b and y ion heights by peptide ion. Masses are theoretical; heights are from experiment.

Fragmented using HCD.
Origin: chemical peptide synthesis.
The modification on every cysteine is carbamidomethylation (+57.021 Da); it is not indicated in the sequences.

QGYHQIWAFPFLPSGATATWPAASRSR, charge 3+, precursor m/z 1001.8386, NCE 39
175.119  434 "y1"
186.087  208 "b2"
262.151  255 "y2"
349.151  262 "b3"
372.709  288 "y7^2"
465.749  68 "y8^2"
486.210  1000 "b4"
492.738  91 "b8^2"
505.284  151 "y4"
576.321  131 "y5"
602.315  79 "y11^2"
614.268  392 "b5"
744.411  511 "y7"
758.387  731 "y15^2"
814.929  168 "y16^2"
888.463  132 "y17^2"
930.490  152 "y8"
936.989  714 "y18^2"
984.469  190 "b8"
1010.524  279 "y19^2"
1031.538  132 "y9"
1046.042  223 "y20^2"
1102.575  108 "y10"
1131.537  187 "b9"
1195.624  178 "y22^2"
1203.623  78 "y11"
1259.653  132 "y23^2"
1418.714  71 "y14"
1515.766  504 "y15"

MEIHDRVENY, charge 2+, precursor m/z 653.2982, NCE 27
182.081  141 "y1"
261.090  773 "b2"
296.124  182 "y2"
374.174  76 "b3"
391.684  66 "b6^2"
425.167  34 "y3"
441.219  37 "b7^2"
466.715  695 "y7^2"
505.740  340 "b8^2"
511.233  134 "b4"
523.257  674 "y8^2"
524.235  12 "y4"
562.761  629 "b9^2"
587.778  148 "y9^2"
626.260  87 "b5"
680.336  182 "y5"
782.361  104 "b6"
795.363  624 "y6"
881.430  138 "b7"
932.422  1000 "y7"
1010.472  270 "b8"
1045.506  420 "y8"
1124.515  96 "b9"
1174.549  127 "y9"

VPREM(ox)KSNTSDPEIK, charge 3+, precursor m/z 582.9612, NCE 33
147.113  345 "y1"
197.128  13 "b2"
243.650  5 "y4^2"
260.197  580 "y2"
315.157  8 "b5^2"
353.230  25 "b3"
379.205  45 "b6^2"
389.239  22 "y3"
395.203  4 "y7^2"
422.721  71 "b7^2"
479.742  55 "b8^2"
482.272  51 "b4"
486.292  1000 "y4"
530.266  32 "b9^2"
559.788  17 "y10^2"
573.782  45 "b10^2"
601.319  45 "y5"
629.308  56 "b5"
631.296  673 "b11^2"
633.306  17 "y11^2"
679.822  32 "b12^2"
688.351  114 "y6"
744.343  271 "b13^2"
757.403  59 "b6"
775.878  12 "y13^2"
789.399  88 "y7"
800.885  35 "b14^2"
824.404  58 "y14^2"
844.435  18 "b7"
903.442  65 "y8"
958.477  7 "b8"
990.474  45 "y9"
1059.525  5 "b9"
1118.569  5 "y10"
1261.584  28 "b11"

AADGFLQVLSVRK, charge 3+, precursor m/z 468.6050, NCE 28
143.081  271 "b2"
147.113  82 "y1"
258.108  42 "b3"
303.214  32 "y2"
402.282  26 "y3"
415.266  44 "y7^2"
471.808  167 "y8^2"
489.314  167 "y4"
545.343  64 "y9^2"
573.853  320 "y10^2"
602.398  258 "y5"
631.367  1000 "y11^2"
666.885  278 "y12^2"
701.467  168 "y6"
829.525  184 "y7"
942.609  64 "y8"

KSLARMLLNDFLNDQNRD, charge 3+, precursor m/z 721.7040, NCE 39
134.045  300 "y1"
216.134  55 "b2"
290.146  338 "y2"
344.202  75 "b6^2"
400.744  67 "b7^2"
404.189  105 "y3"
457.286  72 "b8^2"
514.308  84 "b9^2"
532.247  854 "y4"
556.357  213 "b5"
571.821  314 "b10^2"
647.274  342 "y5"
761.317  1000 "y6"
800.481  169 "b7"
874.401  558 "y7"
913.565  113 "b8"
974.489  160 "y16^2"
1018.005  192 "y17^2"
1021.470  209 "y8"
1136.497  131 "y9"
1142.635  407 "b10"

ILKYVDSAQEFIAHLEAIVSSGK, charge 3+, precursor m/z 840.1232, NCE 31
147.113  113 "y1"
204.134  228 "y2"
227.175  347 "b2"
291.166  265 "y3"
355.270  247 "b3"
378.198  554 "y4"
477.267  356 "y5"
509.782  22 "b9^2"
518.334  668 "b4"
520.790  264 "y10^2"
556.309  126 "y11^2"
574.303  83 "b10^2"
590.351  107 "y6"
612.851  47 "y12^2"
617.402  211 "b5"
647.838  21 "b11^2"
661.388  178 "y7"
686.385  71 "y13^2"
732.429  137 "b6"
750.906  81 "y14^2"
790.430  334 "y8"
808.428  210 "b14^2"
814.936  111 "y15^2"
819.461  38 "b7"
850.454  132 "y16^2"
864.970  35 "b15^2"
893.970  401 "y17^2"
903.515  336 "y9"
929.491  28 "b16^2"
951.484  671 "y18^2"
965.009  55 "b17^2"
1001.018  781 "y19^2"
1018.557  34 "b9"
1021.552  46 "b18^2"
1040.573  363 "y10"
1071.086  36 "b19^2"
1082.550  1000 "y20^2"
1111.611  421 "y11"
1146.597  327 "y21^2"
1147.599  401 "b10"
1203.139  30 "y22^2"
1224.695  138 "y12"
1294.668  51 "b11"
1371.763  80 "y13"
1478.789  35 "b13"
1500.806  72 "y14"
1628.864  32 "y15"